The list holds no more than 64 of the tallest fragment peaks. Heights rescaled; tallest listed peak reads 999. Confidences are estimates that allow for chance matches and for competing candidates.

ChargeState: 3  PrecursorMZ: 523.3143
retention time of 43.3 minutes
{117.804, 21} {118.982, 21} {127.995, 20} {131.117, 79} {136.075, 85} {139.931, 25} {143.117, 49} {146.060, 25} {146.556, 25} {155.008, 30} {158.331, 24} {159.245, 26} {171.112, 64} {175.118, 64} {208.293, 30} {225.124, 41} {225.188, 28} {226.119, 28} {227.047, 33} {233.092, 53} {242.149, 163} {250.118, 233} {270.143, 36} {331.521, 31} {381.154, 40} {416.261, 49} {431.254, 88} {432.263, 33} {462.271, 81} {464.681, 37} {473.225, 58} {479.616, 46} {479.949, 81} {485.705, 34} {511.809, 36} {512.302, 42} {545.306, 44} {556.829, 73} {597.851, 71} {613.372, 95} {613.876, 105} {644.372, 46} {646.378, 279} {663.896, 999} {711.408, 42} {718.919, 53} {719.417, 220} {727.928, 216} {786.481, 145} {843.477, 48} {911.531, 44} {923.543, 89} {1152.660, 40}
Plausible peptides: {"LQTLLRQAVELQR": "99%"}
Mass error: +0.3 ppm
Intensity explained: 53%
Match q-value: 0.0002
From protein: WD repeat-containing protein 26 (WDR26, Q9H7D7)
Species: Homo sapiens
Ions assigned: int. AV-28 143.117 | int. AV 171.112 | y1 175.118 | b2-17 225.124 | b2 242.149 | y3 416.261 | y4 545.306 | y9^2 556.829 | y10^2 613.372 | y10^2 13C 613.876 | y5 644.372 | y11^2 663.896 | y12-18^2 718.919 | y12-17^2 719.417 | y12^2 727.928 | y7 843.477 | b10 1152.660

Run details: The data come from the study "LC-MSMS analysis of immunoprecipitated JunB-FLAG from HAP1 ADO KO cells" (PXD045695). In terms of species, the sample is from Homo sapiens. Experimental condition: strain: HAP1; material: cells; genotype: ADO knockout, transfected with JUNB-FLAG plasmid; health: chronic myelogenous leukemia derived cell line; treatment: non-targeting control siRNA; dose: 25 nM siRNA; medium: IMDM; extract: JUNB-FLAG immunoprecipitation (Flag-Trap), Arg-C digest. Spectra were recorded on Orbitrap Eclipse using HCD fragmentation.